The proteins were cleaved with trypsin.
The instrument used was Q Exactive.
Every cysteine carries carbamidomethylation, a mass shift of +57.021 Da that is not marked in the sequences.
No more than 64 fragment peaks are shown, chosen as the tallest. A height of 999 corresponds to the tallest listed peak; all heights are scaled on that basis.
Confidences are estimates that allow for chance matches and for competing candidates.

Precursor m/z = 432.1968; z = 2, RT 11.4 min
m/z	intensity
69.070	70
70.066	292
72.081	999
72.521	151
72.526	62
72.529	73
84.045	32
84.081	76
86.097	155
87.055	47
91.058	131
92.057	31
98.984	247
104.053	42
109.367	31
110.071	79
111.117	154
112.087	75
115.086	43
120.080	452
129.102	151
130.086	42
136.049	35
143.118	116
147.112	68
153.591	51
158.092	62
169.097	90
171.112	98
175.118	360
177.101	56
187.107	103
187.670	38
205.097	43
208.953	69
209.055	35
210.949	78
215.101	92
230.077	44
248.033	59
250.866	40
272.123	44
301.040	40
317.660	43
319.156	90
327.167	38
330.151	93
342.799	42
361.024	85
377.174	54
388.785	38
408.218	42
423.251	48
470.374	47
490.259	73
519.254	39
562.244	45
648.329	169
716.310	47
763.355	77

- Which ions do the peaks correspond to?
  y1 +K at 147.11; y3 +GD at 319.16; y5 +NE at 562.24; y6^2 +P at 330.15; y7 +G at 716.31; b2 +FG at 205.10; y1-18 at 129.10; y1-17 at 130.09; a2 at 177.10; imm(P) at 70.07; imm(E-18) at 84.05; imm(K-17) at 84.08; imm(N) at 87.06; imm(F) at 120.08

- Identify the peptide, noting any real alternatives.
  1) FGPNEGDK (98%)
Another precursor seems to contribute: VDGTLSDR [z=2] - y1 at 175.12; b2 at 215.10; b3 at 272.12; y3 at 377.17; y4 at 490.26; y6 at 648.33; y7 at 763.36